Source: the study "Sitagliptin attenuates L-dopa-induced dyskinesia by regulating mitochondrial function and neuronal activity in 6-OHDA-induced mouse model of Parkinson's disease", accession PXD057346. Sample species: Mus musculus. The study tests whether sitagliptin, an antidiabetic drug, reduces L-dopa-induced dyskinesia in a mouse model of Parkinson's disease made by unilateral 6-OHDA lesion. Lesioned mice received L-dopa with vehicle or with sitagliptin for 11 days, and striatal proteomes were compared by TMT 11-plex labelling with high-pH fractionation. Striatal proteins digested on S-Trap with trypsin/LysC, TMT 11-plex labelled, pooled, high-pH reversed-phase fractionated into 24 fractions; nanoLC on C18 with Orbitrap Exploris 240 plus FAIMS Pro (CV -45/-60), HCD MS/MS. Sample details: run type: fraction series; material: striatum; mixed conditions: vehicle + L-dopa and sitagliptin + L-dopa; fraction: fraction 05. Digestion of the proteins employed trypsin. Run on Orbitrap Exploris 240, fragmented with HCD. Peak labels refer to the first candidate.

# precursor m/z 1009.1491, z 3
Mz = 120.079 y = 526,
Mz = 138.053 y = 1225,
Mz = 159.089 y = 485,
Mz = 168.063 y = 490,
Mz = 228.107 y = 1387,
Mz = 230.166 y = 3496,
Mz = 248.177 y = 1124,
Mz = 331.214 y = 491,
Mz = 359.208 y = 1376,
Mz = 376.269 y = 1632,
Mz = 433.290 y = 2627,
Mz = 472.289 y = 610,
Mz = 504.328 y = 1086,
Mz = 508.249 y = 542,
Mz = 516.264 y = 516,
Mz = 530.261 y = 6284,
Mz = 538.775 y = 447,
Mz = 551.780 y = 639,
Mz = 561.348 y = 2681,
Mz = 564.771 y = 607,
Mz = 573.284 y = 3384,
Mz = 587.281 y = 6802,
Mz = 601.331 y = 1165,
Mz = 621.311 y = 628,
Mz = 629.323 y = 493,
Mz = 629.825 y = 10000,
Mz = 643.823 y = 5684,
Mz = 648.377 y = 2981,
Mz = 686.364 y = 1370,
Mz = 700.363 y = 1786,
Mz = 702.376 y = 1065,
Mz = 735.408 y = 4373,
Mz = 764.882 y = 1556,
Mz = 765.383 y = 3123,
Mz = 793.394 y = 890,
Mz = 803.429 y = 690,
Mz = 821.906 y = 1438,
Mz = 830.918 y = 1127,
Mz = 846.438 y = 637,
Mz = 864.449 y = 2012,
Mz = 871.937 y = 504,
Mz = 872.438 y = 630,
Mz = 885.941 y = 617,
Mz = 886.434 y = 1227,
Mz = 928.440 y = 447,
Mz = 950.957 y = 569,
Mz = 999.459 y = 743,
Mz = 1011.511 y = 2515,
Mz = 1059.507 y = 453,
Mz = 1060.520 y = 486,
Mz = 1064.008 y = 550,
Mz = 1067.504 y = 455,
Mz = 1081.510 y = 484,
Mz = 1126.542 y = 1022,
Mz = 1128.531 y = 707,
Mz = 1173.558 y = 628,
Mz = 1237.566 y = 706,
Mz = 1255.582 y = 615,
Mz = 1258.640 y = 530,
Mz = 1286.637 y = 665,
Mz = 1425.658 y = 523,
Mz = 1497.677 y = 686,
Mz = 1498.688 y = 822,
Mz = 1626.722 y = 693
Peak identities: 120.079 is immonium F | 230.166 is tag ion | 331.214 is a1 | 359.208 is b1 | 376.269 is y1 | 433.290 is y2 | 472.289 is b2 | 504.328 is y3 | 530.261 is b6(2+) | 561.348 is y4 | 587.281 is b7(2+) | 601.331 is b3 | 643.823 is b8(2+) | 648.377 is y5 | 700.363 is b9(2+) | 702.376 is b4 | 735.408 is y6 | 764.882 is b10(2+) | 793.394 is b11(2+) | 821.906 is b12(2+) | 846.438 is y7-H2O | 864.449 is y7 | 885.941 is b13(2+) | 999.459 is b15-NH3(2+) | 1011.511 is y8 | 1059.507 is b6 | 1060.520 is b6+i | 1126.542 is y9 | 1173.558 is b7 | 1237.566 is y10-H2O | 1255.582 is y10 | 1258.640 is a8 | 1286.637 is b8 | 1497.677 is y13 | 1498.688 is y13+i | 1626.722 is y14
Proposed peptides:
1. [+229.1629]-EIETYH[+57.0215]NLLEGGQEDFESSGAGK[+229.1629], probability 75%
2. another sequence or form, probability 25%
Neutral mass: 3024.425 Da